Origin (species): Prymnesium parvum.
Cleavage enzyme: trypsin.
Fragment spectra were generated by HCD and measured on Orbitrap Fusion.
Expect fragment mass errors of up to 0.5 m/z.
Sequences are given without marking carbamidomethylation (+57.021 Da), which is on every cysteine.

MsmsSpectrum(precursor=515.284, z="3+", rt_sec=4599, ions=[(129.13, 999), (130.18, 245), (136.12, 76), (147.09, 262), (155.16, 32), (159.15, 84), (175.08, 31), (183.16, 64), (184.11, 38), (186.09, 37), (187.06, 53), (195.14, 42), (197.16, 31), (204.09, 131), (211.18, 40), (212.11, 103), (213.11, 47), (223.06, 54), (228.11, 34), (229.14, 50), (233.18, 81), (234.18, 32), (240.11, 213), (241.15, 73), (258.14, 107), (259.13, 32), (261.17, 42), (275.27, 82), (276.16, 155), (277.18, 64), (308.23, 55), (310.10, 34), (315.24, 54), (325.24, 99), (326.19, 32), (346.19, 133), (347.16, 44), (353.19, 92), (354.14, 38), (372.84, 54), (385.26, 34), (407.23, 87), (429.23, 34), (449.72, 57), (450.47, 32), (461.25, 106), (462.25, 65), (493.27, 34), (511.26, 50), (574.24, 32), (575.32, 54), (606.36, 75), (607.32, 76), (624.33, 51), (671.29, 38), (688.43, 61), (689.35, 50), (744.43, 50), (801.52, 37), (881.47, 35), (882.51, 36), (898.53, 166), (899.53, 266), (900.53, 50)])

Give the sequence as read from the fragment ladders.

The neutral mass calculated from the precursor m/z 515.284 and charge 3+ is 1542.830 Da.

y series read C-terminus first; origin at water plus a proton (19.018):
y1 147.09: +128.07 = K/Q
y2 204.09: +57.00 = G
y3 275.27: +71.18 = A
y4 346.19: +70.92 = A
y5 461.25: +115.06 = D
y6 574.24: +112.99 = L/I
y7 688.43: +114.19 = N
y8 801.52: +113.09 = L/I
y9 898.53: +97.01 = P
Last y ion to whole peptide (MH+): 645.31 = a stretch that the mass alone does not identify

From these steps alone: <645.31>PLNLDAAG(K/Q). Each L may be isoleucine.

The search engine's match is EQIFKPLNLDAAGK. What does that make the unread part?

Gap 645.31 -> EQIFK (645.349)
Total: 1542.841 Da calculated, 1542.830 Da from the precursor.

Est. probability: 99%
Assigned peaks: 129.13 is y1-H2O | 147.09 is y1 | 204.09 is y2 | 240.11 is b2-H2O | 258.14 is b2 | 275.27 is y3 | 346.19 is y4 | 353.19 is b3-H2O | 449.72 is y9²⁺ | 461.25 is y5 | 574.24 is y6 | 688.43 is y7 | 801.52 is y8 | 898.53 is y9